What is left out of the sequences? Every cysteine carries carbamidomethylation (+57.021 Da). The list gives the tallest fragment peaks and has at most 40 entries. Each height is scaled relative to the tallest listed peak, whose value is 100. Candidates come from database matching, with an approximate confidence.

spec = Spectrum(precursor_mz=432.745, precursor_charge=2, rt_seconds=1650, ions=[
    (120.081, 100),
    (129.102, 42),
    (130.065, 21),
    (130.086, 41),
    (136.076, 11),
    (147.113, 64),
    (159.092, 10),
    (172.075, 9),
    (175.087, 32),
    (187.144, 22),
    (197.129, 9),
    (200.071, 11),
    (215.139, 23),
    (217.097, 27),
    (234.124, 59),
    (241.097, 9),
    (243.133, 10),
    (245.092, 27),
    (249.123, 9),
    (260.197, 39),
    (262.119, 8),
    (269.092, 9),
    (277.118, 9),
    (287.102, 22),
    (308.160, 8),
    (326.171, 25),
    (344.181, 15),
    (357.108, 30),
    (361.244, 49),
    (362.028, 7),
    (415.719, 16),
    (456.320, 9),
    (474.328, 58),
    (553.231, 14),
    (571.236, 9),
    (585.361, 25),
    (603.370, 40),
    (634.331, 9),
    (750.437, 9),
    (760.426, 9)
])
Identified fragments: y1 147.113; y2 260.197; y3 361.244; y4 474.328; y5 603.370; y6 750.437; b2 262.119; y1-H2O 129.102; y1-NH3 130.086; y4-H2O 456.320; y5-H2O 585.361; b2-NH3 245.092; a2 234.124; IT-CO internal 187.144; IT-H2O internal 197.129; IT internal 215.139; EI internal 243.133; FE-CO internal 249.123; FE internal 277.118; EIT-H2O internal 326.171; EIT internal 344.181; imm F 120.081
Likeliest peptide: NFEITIK - 98%
Explained intensity: 72%; Cleavages seen: 6 of 6; Source protein: Complement C5 (C5, P01031); Protein's organism: Homo sapiens; Residues the ladder does not order: none

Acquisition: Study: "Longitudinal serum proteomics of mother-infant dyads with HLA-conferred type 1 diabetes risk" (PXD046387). This sample is of Homo sapiens origin. The sample: material: serum; clinical group: HLA-conferred type 1 diabetes risk. The proteins were cleaved with trypsin. Fragmentation by HCD; spectra measured on Q Exactive HF.